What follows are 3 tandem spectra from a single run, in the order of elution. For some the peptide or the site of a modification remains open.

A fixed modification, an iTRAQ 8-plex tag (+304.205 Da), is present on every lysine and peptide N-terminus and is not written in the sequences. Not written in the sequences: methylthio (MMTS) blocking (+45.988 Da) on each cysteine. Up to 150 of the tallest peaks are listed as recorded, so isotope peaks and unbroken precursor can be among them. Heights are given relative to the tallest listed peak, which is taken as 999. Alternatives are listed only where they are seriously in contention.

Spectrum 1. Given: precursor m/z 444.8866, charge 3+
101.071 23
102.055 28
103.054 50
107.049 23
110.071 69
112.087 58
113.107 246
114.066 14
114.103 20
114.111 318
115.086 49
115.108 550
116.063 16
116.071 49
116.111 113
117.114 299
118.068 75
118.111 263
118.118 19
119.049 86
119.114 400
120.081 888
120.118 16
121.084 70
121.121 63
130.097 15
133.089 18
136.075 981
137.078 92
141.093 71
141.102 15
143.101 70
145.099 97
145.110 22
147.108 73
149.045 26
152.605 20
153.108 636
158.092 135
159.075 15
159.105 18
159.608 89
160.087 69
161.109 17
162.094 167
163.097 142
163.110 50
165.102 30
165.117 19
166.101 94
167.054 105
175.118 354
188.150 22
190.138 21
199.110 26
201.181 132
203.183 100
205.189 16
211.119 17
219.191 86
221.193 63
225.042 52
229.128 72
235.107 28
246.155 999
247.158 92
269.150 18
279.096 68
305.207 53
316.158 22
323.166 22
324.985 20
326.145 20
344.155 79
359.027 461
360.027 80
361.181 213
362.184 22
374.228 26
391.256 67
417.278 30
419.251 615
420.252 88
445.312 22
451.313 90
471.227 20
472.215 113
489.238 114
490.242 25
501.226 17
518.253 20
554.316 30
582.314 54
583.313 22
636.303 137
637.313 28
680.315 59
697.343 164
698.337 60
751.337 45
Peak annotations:
| m/z | ion |
|---|---|
| 175.118 | y1 +R |
| 246.155 | y2 +A |
| 361.181 | y3 +N(+0.98) |
| 489.238 | y4 +Q |
| 636.303 | y5 +F |
| 751.337 | y6 +D |
| 419.251 | b1 +N |
| 582.314 | b2 +Y |
| 697.343 | b3 +D |
| 158.092 | y1-NH3 |
| 229.128 | y2-NH3 |
| 344.155 | y3-NH3 |
| 471.227 | y4-H2O |
| 472.215 | y4-NH3 |
| 680.315 | b3-NH3 |
| 391.256 | a1 |
| 554.316 | a2 |
| 279.096 | int(YD) |
| 101.071 | imm. Q |
| 112.087 | imm. R-NH3 |
| 136.075 | imm. Y |
| 113.107 | tag reporter |
| 114.103 | tag reporter |
| 114.111 | tag reporter |
| 115.108 | tag reporter |
| 116.111 | tag reporter |
| 117.114 | tag reporter |
| 118.111 | tag reporter |
| 118.118 | tag reporter |
| 119.114 | tag reporter |
| 120.118 | tag reporter |
| 121.121 | tag reporter |
| 137.078 | imm. Y iso1 |
| 247.158 | y2 iso1 |
| 362.184 | y3 iso1 |
| 420.252 | b1 iso1 |
| 490.242 | y4 iso1 |
| 583.313 | b2 iso1 |
Likeliest peptide: NYDFQN(+0.98)AR
Probability correct: 99%

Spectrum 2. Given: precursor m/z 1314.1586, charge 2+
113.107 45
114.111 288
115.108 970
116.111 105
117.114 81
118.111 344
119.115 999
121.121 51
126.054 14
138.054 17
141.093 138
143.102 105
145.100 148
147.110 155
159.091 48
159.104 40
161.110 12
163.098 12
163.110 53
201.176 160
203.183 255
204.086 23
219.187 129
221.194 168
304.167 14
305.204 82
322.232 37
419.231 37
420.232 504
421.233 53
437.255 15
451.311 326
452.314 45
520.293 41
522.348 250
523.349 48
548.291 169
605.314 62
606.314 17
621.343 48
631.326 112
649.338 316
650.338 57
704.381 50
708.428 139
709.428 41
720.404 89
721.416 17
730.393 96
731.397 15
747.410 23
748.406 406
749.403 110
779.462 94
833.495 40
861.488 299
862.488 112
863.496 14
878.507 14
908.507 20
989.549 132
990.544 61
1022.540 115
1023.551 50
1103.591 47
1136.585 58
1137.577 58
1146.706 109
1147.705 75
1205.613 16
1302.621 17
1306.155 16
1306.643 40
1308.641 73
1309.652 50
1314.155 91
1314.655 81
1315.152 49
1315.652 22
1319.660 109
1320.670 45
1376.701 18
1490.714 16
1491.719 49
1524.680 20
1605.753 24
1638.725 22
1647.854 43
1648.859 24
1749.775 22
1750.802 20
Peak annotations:
| m/z | ion |
|---|---|
| 451.311 | y1 +K |
| 522.348 | y2 +A |
| 708.428 | y3 +W |
| 779.462 | y4 +A |
| 908.507 | y5 +E |
| 1022.540 | y6 +N |
| 1137.577 | y7 +N(+0.98) |
| 1308.641 | y9 +GN |
| 1524.680 | y11 +TD |
| 1638.725 | y12 +N |
| 420.232 | b1 +D |
| 548.291 | b2 +Q |
| 649.338 | b3 +T |
| 748.406 | b4 +V |
| 861.488 | b5 +I |
| 989.549 | b6 +Q |
| 1103.591 | b7 +N |
| 1319.660 | b9 +TD |
| 1376.701 | b10 +G |
| 1490.714 | b11 +N |
| 1605.753 | b12 +N(+0.98) |
| 1749.775 | y13-NH3 |
| 631.326 | b3-H2O |
| 730.393 | b4-H2O |
| 1302.621 | b9-NH3 |
| 520.293 | a2 |
| 621.343 | a3 |
| 833.495 | a5 |
| 1314.155 | prec 2+ |
| 159.091 | imm. W |
| 113.107 | tag reporter |
| 114.111 | tag reporter |
| 115.108 | tag reporter |
| 116.111 | tag reporter |
| 117.114 | tag reporter |
| 118.111 | tag reporter |
| 119.115 | tag reporter |
| 121.121 | tag reporter |
| 421.233 | b1 iso1 |
| 452.314 | y1 iso1 |
| 523.349 | y2 iso1 |
| 650.338 | b3 iso1 |
| 709.428 | y3 iso1 |
| 731.397 | b4-H2O iso1 |
| 749.403 | b4 iso1 |
| 862.488 | b5 iso1 |
| 863.496 | b5 iso2 |
| 990.544 | b6 iso1 |
| 1023.551 | y6 iso1 |
| 1309.652 | y9 iso1 |
| 1314.655 | prec 2+ iso1 |
| 1315.152 | prec 2+ iso2 |
| 1315.652 | prec 2+ iso3 |
| 1320.670 | b9 iso1 |
Likeliest peptide: DQTVIQNTDGNN(+0.98)NEAWAK
Probability correct: 60%
Competing matches: DQTVIQNTDGN(+0.98)NNEAWAK (prob. 35%)

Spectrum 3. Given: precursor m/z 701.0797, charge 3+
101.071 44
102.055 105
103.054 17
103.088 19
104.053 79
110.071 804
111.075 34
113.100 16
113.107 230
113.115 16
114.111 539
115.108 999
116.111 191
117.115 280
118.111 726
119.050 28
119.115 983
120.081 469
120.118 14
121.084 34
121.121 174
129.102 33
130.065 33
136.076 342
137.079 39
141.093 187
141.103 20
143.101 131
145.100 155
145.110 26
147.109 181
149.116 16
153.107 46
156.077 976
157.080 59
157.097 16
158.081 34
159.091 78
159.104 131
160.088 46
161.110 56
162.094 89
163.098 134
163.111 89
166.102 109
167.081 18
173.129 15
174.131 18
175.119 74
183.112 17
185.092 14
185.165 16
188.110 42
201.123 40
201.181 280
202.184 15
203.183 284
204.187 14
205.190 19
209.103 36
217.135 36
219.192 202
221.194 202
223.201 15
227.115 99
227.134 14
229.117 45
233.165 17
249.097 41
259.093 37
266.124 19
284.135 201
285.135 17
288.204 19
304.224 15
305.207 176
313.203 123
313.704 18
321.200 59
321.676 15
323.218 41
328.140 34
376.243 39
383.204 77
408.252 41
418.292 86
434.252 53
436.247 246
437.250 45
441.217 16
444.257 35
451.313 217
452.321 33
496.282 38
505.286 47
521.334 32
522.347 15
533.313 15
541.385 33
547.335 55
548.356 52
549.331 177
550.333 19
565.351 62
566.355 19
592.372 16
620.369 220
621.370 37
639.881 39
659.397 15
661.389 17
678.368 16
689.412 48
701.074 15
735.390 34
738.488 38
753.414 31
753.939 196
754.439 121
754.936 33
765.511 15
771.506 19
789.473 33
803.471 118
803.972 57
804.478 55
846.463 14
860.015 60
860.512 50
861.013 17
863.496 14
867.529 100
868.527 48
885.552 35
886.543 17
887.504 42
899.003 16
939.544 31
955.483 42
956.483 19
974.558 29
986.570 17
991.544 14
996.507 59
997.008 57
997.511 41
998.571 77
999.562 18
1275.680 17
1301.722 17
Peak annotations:
| m/z | ion |
|---|---|
| 156.077 | y1 +H |
| 227.115 | y2 +A |
| 284.135 | y3 +G |
| 383.204 | y4 +V |
| 496.282 | y5 +L |
| 436.247 | b1 +M |
| 549.331 | b2 +L |
| 620.369 | b3 +A |
| 846.463 | b5 +PE |
| 639.881 | b6 2+ +K |
| 689.412 | b7 2+ +V |
| 753.939 | b8 2+ +E |
| 803.471 | b9 2+ +V |
| 860.015 | b10 2+ +L |
| 209.103 | y2-H2O |
| 266.124 | y3-H2O |
| 408.252 | a1 |
| 521.334 | a2 |
| 592.372 | a3 |
| 701.074 | prec 3+ |
| 659.397 | int(PEK) |
| 887.504 | int(PEKVE) |
| 986.570 | int(PEKVEV) |
| 102.055 | imm. E |
| 104.053 | imm. M |
| 110.071 | imm. H |
| 305.207 | tag ion |
| 113.107 | tag reporter |
| 113.115 | tag reporter |
| 114.111 | tag reporter |
| 115.108 | tag reporter |
| 116.111 | tag reporter |
| 117.115 | tag reporter |
| 118.111 | tag reporter |
| 119.115 | tag reporter |
| 120.118 | tag reporter |
| 121.121 | tag reporter |
| 111.075 | imm. H iso1 |
| 157.080 | y1 iso1 |
| 437.250 | b1 iso1 |
| 550.333 | b2 iso1 |
| 621.370 | b3 iso1 |
| 754.439 | b8 2+ iso1 |
| 754.936 | b8 2+ iso2 |
| 803.972 | b9 2+ iso1 |
| 804.478 | b9 2+ iso2 |
| 860.512 | b10 2+ iso1 |
| 861.013 | b10 2+ iso2 |
Likeliest peptide: MLAPEKVEVLVGAH
Probability correct: 99%

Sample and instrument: Sample source (organism): Trichinella pseudospiralis. Excretory-secretory products of muscle larvae from three geographic isolates of Trichinella pseudospiralis (Russia, USA, Australia) were compared by iTRAQ-based quantitative proteomics. Each isolate was labelled with two iTRAQ channels, and all six were pooled, so every run holds all isolates. Recorded for this sample: material: excretory-secretory products of muscle larvae; time: muscle larva stage; isolates mixed: USA, Australia, Russia (2 channels each). Digest: trypsin. Data acquired on Q Exactive.